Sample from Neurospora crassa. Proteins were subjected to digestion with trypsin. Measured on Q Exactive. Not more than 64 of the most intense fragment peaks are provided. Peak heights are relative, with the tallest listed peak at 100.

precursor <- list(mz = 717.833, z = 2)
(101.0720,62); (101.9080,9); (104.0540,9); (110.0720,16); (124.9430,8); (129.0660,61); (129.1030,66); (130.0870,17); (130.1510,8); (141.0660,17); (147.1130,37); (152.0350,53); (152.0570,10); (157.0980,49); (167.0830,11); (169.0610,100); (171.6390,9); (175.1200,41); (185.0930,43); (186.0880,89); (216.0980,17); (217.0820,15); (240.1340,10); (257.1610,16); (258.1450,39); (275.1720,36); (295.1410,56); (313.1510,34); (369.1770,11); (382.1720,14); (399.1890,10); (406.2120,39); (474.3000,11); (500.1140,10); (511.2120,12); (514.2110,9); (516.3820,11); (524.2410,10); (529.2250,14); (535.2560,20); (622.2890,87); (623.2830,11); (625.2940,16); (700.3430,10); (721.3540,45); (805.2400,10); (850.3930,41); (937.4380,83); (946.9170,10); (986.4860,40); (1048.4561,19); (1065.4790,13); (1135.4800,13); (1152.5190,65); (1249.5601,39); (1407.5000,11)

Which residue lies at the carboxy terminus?
Lysine, K.

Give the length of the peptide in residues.
13 residues in total.

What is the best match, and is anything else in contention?
GQPSQSEVSEMQK
Confidence in the match: high

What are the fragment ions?
- Imm-Q, 101.0720
- Imm-M, 104.0540
- y_1-H2O, 129.1030
- y_1-NH3, 130.0870
- y_1, 147.1130
- PS-CO internal, 157.0980
- PS-H2O internal, 167.0830
- b_2-NH3, 169.0610
- PS internal, 185.0930
- b_2, 186.0880
- SQ internal, 216.0980
- SE internal, 217.0820
- y_2-H2O, 257.1610
- y_2-NH3, 258.1450
- y_2, 275.1720
- QPS-H2O internal, 295.1410
- QPS internal, 313.1510
- y_3, 406.2120
- y_9-H2O++, 524.2410
- PSQSE internal, 529.2250
- y_4, 535.2560
- y_5, 622.2890
- y_11++, 625.2940
- y_6, 721.3540
- y_7, 850.3930
- y_8, 937.4380
- y_9-NH3, 1048.4561
- y_9, 1065.4790
- y_10-NH3, 1135.4800
- y_10, 1152.5190
- y_11, 1249.5601

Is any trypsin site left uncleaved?
It has none.